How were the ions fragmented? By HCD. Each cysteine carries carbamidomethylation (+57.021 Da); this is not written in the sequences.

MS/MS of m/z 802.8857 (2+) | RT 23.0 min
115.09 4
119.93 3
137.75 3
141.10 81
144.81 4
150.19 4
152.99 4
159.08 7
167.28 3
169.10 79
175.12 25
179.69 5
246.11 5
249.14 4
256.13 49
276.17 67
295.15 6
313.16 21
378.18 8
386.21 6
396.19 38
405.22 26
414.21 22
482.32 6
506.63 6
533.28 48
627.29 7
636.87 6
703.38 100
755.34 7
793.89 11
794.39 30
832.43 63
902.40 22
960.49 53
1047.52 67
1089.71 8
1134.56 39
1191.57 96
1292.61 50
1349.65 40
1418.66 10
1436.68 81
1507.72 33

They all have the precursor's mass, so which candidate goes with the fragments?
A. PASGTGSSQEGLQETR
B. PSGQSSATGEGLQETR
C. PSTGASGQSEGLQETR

A, namely PASGTGSSQEGLQETR.

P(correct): 99%
Assignments: 141.10 = a2 | 159.08 = int(AS) | 169.10 = b2 | 175.12 = y1 | 246.11 = int(SGT) | 256.13 = b3 | 276.17 = y2 | 295.15 = b4-H2O | 313.16 = b4 | 386.21 = a5 | 396.19 = b5-H2O | 405.22 = y3 | 414.21 = b5 | 533.28 = y4 | 627.29 = b8-H2O | 703.38 = y6 | 755.34 = b9-H2O | 793.89 = precursor-H2O(2+) | 794.39 = precursor-NH3(2+) | 832.43 = y7 | 902.40 = b10 | 960.49 = y8 | 1047.52 = y9 | 1134.56 = y10 | 1191.57 = y11 | 1292.61 = y12 | 1349.65 = y13 | 1418.66 = y14-H2O | 1436.68 = y14 | 1507.72 = y15